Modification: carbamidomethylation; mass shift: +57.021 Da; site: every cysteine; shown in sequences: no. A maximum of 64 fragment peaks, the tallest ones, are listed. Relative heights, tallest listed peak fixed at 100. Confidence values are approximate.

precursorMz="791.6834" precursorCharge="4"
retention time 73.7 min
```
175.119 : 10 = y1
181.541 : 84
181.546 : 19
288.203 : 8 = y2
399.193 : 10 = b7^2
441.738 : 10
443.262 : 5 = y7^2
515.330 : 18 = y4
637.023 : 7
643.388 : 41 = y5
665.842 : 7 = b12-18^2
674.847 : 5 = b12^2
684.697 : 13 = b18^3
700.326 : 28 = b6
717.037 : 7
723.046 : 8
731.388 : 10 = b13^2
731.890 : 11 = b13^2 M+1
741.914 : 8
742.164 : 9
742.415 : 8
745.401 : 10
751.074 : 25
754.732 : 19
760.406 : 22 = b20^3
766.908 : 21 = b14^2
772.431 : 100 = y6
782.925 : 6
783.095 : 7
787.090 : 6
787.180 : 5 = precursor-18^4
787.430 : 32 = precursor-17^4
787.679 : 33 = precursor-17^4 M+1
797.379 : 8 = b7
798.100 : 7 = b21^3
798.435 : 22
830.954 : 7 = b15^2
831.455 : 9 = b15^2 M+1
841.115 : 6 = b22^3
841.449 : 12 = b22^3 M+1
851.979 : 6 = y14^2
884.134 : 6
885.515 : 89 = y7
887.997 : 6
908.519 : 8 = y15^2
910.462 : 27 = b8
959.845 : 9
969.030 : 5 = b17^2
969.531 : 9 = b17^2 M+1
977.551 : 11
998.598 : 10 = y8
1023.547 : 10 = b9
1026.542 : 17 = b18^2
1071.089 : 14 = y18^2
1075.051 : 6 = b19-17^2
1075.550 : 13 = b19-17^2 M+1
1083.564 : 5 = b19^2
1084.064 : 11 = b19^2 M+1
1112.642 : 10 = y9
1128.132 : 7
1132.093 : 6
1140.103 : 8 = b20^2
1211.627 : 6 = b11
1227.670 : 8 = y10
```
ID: AELRDDPIISTHLAKLYDNLLEQNLIR
Confidence in the match: almost certain
Mods: none | Theoretical neutral mass: 3162.7037 Da | Precursor mass error: +0.2 ppm | Cleavages seen: 18 of 26

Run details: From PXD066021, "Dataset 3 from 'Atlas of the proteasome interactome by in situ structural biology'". Sample: Homo sapiens. The sample: strain: HCT116; material: cells; genotype: RPN11 biotin-TEV tagged knock-in; treatment: in situ SDA UV crosslinking. The proteins were cleaved with trypsin. The data come from Orbitrap Eclipse.